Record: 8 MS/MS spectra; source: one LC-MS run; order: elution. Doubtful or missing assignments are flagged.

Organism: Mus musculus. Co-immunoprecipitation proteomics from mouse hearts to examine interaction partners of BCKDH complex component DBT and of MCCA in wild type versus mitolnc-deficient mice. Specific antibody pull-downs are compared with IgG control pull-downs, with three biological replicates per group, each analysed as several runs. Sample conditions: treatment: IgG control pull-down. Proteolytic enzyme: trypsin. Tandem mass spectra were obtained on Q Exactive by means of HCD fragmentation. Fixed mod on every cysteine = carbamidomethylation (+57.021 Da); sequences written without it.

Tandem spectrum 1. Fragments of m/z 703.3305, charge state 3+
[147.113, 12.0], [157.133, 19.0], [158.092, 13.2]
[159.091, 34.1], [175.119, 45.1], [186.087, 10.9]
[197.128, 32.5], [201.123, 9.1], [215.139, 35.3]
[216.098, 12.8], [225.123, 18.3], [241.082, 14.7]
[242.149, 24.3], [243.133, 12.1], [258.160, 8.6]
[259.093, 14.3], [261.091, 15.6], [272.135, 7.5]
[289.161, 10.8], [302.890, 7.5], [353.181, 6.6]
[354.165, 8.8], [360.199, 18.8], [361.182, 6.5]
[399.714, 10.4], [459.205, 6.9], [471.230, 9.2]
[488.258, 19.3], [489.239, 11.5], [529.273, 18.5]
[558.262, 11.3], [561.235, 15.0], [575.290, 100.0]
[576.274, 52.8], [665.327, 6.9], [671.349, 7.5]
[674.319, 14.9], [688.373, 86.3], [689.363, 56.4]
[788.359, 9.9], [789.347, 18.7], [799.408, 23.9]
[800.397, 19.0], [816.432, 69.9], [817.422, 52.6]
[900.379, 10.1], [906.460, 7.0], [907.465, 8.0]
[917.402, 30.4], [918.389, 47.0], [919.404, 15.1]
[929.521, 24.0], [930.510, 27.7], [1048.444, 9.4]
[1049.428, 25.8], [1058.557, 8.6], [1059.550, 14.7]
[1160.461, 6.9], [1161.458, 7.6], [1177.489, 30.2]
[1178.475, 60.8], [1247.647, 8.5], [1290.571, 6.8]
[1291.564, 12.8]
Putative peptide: KMEGDLN(+0.98)EMEIQLSQANR via the M+1 peak
Probability: 0.85
Next best: none
Formula: C85H143N25O33S2
Ion assignments: 175.119 -> y1, 289.161 -> y2, 360.199 -> y3, 488.258 -> y4, 575.290 -> y5, 688.373 -> y6, 816.432 -> y7, 929.521 -> y8, 1058.557 -> y9, 561.235 -> b5, 674.319 -> b6, 789.347 -> b7, 918.389 -> b8, 1049.428 -> b9, 1178.475 -> b10, 1291.564 -> b11, 158.092 -> y1-17, 272.135 -> y2-17, 471.230 -> y4-17, 558.262 -> y5-17, 671.349 -> y6-17, 799.408 -> y7-17, 399.714 -> y7-18^2+, 900.379 -> b8-18, 1160.461 -> b10-18, 186.087 -> internal-AN, 201.123 -> internal-LS, 215.139 -> internal-EI-28, 216.098 -> internal-SQ, 225.123 -> internal-EI-18, 242.149 -> internal-IQ, 243.133 -> internal-EI, 261.091 -> internal-ME, 1161.458 -> b10-18 isotope

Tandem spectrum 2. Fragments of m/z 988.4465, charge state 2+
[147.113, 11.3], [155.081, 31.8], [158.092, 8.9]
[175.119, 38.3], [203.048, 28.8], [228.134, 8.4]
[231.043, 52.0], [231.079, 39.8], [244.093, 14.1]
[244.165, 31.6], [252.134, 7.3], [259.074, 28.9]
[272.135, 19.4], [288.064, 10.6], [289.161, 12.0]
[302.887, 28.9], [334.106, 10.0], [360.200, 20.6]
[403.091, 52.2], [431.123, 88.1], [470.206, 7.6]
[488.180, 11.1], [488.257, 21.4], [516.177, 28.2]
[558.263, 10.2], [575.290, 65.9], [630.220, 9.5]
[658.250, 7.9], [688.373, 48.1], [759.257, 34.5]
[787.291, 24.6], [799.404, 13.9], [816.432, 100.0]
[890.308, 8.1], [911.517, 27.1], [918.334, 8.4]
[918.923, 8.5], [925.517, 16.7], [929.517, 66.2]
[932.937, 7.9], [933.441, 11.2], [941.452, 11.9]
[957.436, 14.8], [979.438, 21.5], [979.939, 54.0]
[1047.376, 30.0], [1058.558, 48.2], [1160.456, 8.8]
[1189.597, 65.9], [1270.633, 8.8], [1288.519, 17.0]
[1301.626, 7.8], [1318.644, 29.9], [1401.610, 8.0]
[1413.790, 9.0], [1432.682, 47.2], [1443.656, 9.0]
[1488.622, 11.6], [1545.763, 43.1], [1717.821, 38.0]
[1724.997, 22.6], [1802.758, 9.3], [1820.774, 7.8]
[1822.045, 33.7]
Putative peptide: M(+15.99)E(-18.01)GDLNEMEIQLSQANR
Probability: 0.90
Next best: none
Formula: C79H130N24O31S2
Mass error: +0.5 ppm
Ion assignments: 175.119 -> y1, 289.161 -> y2, 360.200 -> y3, 488.257 -> y4, 575.290 -> y5, 688.373 -> y6, 816.432 -> y7, 929.517 -> y8, 1058.558 -> y9, 1189.597 -> y10, 1318.644 -> y11, 1432.682 -> y12, 1545.763 -> y13, 1717.821 -> y15, 259.074 -> b2, 431.123 -> b4, 658.250 -> b6, 787.291 -> b7, 918.334 -> b8, 1047.376 -> b9, 1160.456 -> b10, 1288.519 -> b11, 1401.610 -> b12, 1488.622 -> b13, 158.092 -> y1-17, 272.135 -> y2-17, 558.263 -> y5-17, 799.404 -> y7-17, 1301.626 -> y11-17, 231.079 -> a2, 979.438 -> precursor-18^2+, 979.939 -> precursor-17^2+, 228.134 -> internal-LN, 244.093 -> internal-NE

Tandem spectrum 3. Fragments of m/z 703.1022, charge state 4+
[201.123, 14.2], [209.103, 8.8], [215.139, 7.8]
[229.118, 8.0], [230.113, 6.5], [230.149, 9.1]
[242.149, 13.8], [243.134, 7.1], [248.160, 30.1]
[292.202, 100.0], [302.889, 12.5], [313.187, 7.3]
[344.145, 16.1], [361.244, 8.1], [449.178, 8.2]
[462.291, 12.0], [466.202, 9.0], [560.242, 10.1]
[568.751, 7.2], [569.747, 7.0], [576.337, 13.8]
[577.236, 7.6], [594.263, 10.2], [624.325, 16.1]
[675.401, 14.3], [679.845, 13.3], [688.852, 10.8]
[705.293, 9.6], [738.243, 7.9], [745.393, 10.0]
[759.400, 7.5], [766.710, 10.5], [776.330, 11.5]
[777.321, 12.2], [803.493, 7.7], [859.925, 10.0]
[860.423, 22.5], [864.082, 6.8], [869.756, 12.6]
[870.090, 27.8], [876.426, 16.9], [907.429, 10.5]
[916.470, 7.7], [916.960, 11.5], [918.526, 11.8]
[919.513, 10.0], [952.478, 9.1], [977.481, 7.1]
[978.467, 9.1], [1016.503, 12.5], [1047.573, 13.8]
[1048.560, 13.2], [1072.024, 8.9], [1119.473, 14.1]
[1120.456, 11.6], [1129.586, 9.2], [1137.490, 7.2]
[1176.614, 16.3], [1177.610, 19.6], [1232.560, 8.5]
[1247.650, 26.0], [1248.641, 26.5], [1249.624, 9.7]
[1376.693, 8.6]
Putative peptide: ALQEAHQQALDDLQ(+0.98)AEEDKVNTLTK
Probability: 0.98
Next best: none
Formula: C118H193N33O46
Mass error: +0.7 ppm
Ion assignments: 248.160 -> y2, 361.244 -> y3, 462.291 -> y4, 576.337 -> y5, 675.401 -> y6, 803.493 -> y7, 918.526 -> y8, 1047.573 -> y9, 1176.614 -> y10, 1247.650 -> y11, 624.325 -> y11^2+, 1376.693 -> y12, 688.852 -> y12^2+, 745.393 -> y13^2+, 860.423 -> y15^2+, 916.960 -> y16^2+, 952.478 -> y17^2+, 1016.503 -> y18^2+, 313.187 -> b3, 977.481 -> b9, 230.149 -> y2-18, 679.845 -> y12-18^2+, 1072.024 -> y19-17^2+, 344.145 -> internal-LDD, 466.202 -> internal-QEAH, 1177.610 -> y10 isotope

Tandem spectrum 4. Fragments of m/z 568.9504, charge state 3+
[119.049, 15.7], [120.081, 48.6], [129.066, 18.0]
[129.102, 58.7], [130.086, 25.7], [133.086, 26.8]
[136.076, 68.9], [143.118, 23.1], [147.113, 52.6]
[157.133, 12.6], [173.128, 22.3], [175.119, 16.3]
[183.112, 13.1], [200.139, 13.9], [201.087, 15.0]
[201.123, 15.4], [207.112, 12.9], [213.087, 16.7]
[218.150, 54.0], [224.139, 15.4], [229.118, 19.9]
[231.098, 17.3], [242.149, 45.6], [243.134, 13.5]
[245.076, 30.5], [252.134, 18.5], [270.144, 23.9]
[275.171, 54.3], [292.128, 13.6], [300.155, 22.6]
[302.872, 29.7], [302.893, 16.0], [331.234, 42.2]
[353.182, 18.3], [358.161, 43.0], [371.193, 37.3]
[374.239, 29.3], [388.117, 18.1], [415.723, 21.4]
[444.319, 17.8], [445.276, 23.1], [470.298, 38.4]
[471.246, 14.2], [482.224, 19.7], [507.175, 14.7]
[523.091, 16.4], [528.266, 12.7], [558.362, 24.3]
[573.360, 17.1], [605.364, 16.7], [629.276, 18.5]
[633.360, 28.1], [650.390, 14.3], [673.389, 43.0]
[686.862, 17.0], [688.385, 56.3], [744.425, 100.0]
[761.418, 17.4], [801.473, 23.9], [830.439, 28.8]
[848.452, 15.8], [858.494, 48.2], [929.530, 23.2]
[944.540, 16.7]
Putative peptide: (+42.01)-NLTEEM(+15.99)AGLDEIIAK
Probability: 0.85
Next best: none
Formula: C72H121N17O28S
Mass error: +0.4 ppm
Ion assignments: 147.113 -> y1, 218.150 -> y2, 331.234 -> y3, 444.319 -> y4, 573.360 -> y5, 688.385 -> y6, 801.473 -> y7, 858.494 -> y8, 929.530 -> y9, 270.144 -> b2, 371.193 -> b3, 629.276 -> b5, 129.102 -> y1-18, 130.086 -> y1-17, 200.139 -> y2-18, 201.123 -> y2-17, 252.134 -> b2-18, 353.182 -> b3-18, 482.224 -> b4-18, 129.066 -> a1, 242.149 -> a2, 358.161 -> internal-LDE, 471.246 -> internal-LDEI, 507.175 -> internal-TEEM(+15.99)

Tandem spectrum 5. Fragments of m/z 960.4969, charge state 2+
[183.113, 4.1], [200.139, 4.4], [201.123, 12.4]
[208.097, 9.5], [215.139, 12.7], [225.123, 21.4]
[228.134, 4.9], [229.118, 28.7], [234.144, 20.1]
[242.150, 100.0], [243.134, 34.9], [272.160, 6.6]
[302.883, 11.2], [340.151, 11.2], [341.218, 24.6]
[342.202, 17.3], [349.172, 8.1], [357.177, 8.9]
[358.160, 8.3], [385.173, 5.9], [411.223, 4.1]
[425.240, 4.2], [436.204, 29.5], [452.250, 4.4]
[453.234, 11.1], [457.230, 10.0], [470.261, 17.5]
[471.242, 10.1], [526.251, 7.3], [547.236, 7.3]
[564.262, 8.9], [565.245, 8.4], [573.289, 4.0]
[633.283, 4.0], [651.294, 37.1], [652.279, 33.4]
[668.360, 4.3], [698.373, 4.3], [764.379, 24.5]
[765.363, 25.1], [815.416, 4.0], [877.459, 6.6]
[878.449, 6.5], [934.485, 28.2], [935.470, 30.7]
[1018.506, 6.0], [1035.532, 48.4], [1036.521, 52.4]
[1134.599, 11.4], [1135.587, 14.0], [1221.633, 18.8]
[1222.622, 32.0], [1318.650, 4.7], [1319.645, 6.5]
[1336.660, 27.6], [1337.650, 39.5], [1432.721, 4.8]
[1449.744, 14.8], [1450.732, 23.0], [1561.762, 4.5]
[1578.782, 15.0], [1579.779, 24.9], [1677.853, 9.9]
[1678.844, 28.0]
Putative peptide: LQVELDSVTGLLSQSDSK via the M+1 peak
Probability: 0.40
Next best: LQVELDSVTGLLSQ(+0.98)SDSK [0.35]
Ion assignments (top candidate): 234.144 -> y2, 349.172 -> y3, 436.204 -> y4, 564.262 -> y5, 651.294 -> y6, 764.379 -> y7, 877.459 -> y8, 934.485 -> y9, 1035.532 -> y10, 1134.599 -> y11, 1221.633 -> y12, 1336.660 -> y13, 1449.744 -> y14, 1578.782 -> y15, 1677.853 -> y16, 242.150 -> b2, 341.218 -> b3, 470.261 -> b4, 698.373 -> b6, 547.236 -> y5-17, 633.283 -> y6-18, 1018.506 -> y10-17, 1318.650 -> y13-18, 1432.721 -> y14-17, 1561.762 -> y15-17, 225.123 -> b2-17, 452.250 -> b4-18, 453.234 -> b4-17, 183.113 -> internal-VT-18, 200.139 -> internal-QV-28, 201.123 -> internal-VT, 215.139 -> internal-EL-28, 228.134 -> internal-QV, 229.118 -> internal-VE, 243.134 -> internal-EL, 272.160 -> internal-TGL, 340.151 -> internal-ELD-18, 342.202 -> internal-VEL, 357.177 -> internal-QVE, 358.160 -> internal-ELD, 457.230 -> internal-VELD, 1319.645 -> y13-18 isotope, 1579.779 -> y15 isotope, 1678.844 -> y16 isotope

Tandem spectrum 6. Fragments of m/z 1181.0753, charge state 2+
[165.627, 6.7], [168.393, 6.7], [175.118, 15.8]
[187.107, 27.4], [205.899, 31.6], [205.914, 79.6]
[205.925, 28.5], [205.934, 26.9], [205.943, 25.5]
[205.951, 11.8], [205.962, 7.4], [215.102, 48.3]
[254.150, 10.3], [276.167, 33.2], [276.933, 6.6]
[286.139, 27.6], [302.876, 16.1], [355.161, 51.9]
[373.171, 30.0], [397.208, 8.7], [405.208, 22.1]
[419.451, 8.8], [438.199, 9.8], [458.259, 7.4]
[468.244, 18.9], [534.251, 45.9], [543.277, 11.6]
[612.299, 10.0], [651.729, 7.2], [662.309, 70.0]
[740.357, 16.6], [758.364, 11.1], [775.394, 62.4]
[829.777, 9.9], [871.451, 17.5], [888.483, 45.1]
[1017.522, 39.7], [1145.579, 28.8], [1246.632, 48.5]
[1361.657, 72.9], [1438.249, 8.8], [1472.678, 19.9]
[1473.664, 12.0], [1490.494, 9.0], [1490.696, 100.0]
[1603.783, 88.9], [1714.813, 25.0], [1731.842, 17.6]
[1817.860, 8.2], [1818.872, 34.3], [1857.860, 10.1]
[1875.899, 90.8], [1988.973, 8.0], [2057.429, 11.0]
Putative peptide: DVASLGSQLQ(+0.98)DTQELLQEETR
Probability: 0.99
Next best: none
Formula: C97H161N27O41
Mass error: +0.7 ppm
Ion assignments: 175.118 -> y1, 276.167 -> y2, 405.208 -> y3, 534.251 -> y4, 662.309 -> y5, 775.394 -> y6, 888.483 -> y7, 1017.522 -> y8, 1145.579 -> y9, 1246.632 -> y10, 1361.657 -> y11, 1490.696 -> y12, 1603.783 -> y13, 1731.842 -> y14, 1818.872 -> y15, 1875.899 -> y16, 1988.973 -> y17, 215.102 -> b2, 286.139 -> b3, 373.171 -> b4, 543.277 -> b6, 758.364 -> b8, 871.451 -> b9, 1473.664 -> b14, 1472.678 -> y12-18, 1714.813 -> y14-17, 355.161 -> b4-18, 468.244 -> b5-18, 612.299 -> b7-18, 740.357 -> b8-18, 187.107 -> a2

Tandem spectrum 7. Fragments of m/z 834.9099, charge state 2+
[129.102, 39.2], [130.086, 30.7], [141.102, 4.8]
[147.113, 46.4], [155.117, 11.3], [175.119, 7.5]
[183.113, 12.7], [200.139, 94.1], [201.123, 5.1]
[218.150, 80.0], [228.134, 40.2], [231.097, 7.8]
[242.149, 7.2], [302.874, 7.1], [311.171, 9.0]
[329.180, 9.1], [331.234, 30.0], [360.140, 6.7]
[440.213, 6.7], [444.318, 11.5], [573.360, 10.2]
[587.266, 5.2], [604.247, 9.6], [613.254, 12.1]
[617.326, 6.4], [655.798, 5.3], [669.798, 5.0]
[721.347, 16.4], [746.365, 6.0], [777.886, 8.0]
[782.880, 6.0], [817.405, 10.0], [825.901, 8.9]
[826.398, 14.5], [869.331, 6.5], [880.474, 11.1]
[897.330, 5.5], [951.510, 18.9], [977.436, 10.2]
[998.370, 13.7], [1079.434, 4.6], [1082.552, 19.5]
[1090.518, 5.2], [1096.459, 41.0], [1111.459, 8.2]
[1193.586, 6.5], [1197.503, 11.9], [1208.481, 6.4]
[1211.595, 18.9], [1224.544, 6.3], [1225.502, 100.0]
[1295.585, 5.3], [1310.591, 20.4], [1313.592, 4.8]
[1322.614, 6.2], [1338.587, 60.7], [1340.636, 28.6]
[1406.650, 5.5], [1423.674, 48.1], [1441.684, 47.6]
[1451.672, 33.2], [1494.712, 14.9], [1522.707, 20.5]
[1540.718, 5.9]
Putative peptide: NLTEEMAGLDEIIAK, carrying a sodium ion in place of a proton (+21.982 Da) at an undetermined site
Probability: 0.90
Next best: none
Ion assignments: 147.113 -> y1, 218.150 -> y2, 331.234 -> y3, 444.318 -> y4, 573.360 -> y5, 880.474 -> y8, 951.510 -> y9, 1082.552 -> y10, 1211.595 -> y11, 1340.636 -> y12, 1441.684 -> y13, 721.347 -> y13^2+, 777.886 -> y14^2+, 228.134 -> b2, 329.180 -> b3, 587.266 -> b5, 1096.459 -> b10, 1225.502 -> b11, 1338.587 -> b12, 1451.672 -> b13, 1522.707 -> b14, 129.102 -> y1-18, 130.086 -> y1-17, 201.123 -> y2-17, 1193.586 -> y11-18, 1322.614 -> y12-18, 1423.674 -> y13-18, 311.171 -> b3-18, 440.213 -> b4-18, 1079.434 -> b10-17, 1208.481 -> b11-17, 200.139 -> a2, 1197.503 -> a11, 1310.591 -> a12, 1494.712 -> a14, 825.901 -> precursor-18^2+, 826.398 -> precursor-17^2+, 231.097 -> internal-TE, 242.149 -> internal-AGL, 360.140 -> internal-TEE

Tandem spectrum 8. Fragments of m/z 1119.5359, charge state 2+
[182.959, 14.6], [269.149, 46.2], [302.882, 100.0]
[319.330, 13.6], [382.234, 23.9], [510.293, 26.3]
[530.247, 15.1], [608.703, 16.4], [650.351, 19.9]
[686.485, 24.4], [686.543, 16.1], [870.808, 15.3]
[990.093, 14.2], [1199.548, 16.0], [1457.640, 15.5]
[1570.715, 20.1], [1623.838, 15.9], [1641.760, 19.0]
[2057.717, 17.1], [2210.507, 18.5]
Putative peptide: (+26.02)-LELQSALEEAEASLEHEEGK
Probability: 0.35
Next best: none
Ion assignments: 1199.548 -> y11, 1457.640 -> y13, 1570.715 -> y14, 1641.760 -> y15, 269.149 -> b2, 382.234 -> b3, 510.293 -> b4, 650.351 -> b6-18